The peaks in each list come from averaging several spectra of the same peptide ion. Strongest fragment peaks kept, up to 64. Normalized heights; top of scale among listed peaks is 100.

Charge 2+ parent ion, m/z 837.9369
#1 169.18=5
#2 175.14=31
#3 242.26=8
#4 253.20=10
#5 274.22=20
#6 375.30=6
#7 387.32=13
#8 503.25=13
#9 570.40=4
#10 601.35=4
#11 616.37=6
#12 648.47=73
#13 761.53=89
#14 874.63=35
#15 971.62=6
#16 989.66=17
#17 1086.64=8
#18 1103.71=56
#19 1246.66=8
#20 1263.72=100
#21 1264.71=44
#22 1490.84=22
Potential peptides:
1. IAGGLC(cam)DNLLTC(cam)IVR | firm
Explained intensity: 89%
Backbone bonds with an ion: 10 of 14
Peaks accounted for: y1 (175.14); b3 (242.26); y2 (274.22); y3 (387.32); y5 (648.47); y6 (761.53); y7 (874.63); y8-NH3 (971.62); y9-NH3 (1086.64); y9 (1103.71); y10-NH3 (1246.66); y10 (1263.72); y10 isotope (1264.71); y13 (1490.84)

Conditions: Organism of origin: Zea mays. Fragmented by HCD. Fragment masses are of low resolution, good to about 0.5 m/z.